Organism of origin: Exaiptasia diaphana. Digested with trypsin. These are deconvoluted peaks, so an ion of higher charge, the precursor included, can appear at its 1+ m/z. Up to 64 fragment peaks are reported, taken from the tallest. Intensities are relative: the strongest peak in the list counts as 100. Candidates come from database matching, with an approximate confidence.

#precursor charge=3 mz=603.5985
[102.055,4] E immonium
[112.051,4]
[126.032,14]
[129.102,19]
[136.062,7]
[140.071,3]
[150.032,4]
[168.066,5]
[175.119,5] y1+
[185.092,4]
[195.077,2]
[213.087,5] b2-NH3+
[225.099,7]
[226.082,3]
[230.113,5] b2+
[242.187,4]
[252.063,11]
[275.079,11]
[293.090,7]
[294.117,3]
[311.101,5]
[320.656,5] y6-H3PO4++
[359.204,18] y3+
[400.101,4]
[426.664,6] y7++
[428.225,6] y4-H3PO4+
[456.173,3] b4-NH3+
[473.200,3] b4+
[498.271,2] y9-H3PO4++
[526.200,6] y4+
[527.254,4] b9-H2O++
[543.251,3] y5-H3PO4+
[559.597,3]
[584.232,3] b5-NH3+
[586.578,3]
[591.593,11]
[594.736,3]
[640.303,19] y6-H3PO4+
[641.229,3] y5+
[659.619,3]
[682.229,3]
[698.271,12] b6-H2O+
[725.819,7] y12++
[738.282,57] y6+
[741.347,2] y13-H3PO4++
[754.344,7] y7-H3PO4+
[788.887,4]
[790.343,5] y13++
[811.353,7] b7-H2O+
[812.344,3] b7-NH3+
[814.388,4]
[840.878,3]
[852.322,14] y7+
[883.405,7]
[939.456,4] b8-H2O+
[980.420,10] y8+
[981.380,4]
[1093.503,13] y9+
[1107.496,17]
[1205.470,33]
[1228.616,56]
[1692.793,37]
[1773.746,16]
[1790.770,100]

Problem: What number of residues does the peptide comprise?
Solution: It contains 15 residues.

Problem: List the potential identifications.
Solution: QTENQDLKNPDS[Phospho]PSR
ID confidence: 99%